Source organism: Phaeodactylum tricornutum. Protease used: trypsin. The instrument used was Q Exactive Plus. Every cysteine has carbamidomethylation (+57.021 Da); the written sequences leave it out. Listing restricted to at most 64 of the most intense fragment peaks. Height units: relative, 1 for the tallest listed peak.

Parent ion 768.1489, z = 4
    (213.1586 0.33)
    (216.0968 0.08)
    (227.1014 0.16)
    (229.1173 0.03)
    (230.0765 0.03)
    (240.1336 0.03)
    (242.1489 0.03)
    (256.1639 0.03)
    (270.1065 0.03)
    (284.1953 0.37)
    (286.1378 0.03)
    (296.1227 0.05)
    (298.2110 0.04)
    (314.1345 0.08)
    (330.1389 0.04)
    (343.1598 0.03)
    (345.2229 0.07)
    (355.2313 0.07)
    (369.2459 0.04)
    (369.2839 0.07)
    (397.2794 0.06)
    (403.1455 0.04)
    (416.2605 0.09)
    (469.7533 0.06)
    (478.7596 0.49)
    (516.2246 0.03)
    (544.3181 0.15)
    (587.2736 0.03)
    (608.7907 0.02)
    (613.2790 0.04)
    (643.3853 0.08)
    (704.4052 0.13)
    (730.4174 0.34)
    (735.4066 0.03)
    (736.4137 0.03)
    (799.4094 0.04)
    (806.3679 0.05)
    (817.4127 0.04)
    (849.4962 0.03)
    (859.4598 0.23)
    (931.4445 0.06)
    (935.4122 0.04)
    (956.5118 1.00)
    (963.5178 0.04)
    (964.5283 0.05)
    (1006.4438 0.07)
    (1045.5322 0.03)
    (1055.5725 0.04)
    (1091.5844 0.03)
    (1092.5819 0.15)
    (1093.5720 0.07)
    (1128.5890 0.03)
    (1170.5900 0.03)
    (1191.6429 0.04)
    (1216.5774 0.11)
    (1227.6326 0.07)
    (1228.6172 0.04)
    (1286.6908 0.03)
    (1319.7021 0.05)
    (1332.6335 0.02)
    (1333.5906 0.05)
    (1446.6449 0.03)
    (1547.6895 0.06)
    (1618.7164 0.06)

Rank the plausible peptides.
VLAIATDDPLAEKYNDIGDVPESVQAGIR (0.99)

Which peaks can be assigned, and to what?
y3 345.2229, y4 416.2605, y5 544.3181, y6 643.3853, y7 730.4174, y8 859.4598, y9 956.5118, y9²⁺ 478.7596, y10 1055.5725, y12 1227.6326, b2 213.1586, b3 284.1953, b4 397.2794, b8 799.4094, y9-H2O²⁺ 469.7533, a4 369.2839, int(PE) 227.1014, int(DI) 229.1173, int(ND) 230.0765, int(AGI) 242.1489, int(AIA) 256.1639, int(DIG) 286.1378, int(PES-H2O) 296.1227, int(LAI) 298.2110, int(PES) 314.1345, int(NDI) 343.1598, int(LAIA) 369.2459, int(ATDD) 403.1455

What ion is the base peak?
The peak at m/z 956.5118 belongs to y9, i.e. the last 9 residues (PESVQAGIR), charge 1+.

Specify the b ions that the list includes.
b2, b3, b4 and b8.

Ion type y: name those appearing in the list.
y3, y4, y5, y6, y7, y8, y9, y10 and y12.

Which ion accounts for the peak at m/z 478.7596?
The peak at m/z 478.7596 is y9²⁺: the last 9 residues (PESVQAGIR), charge 2+.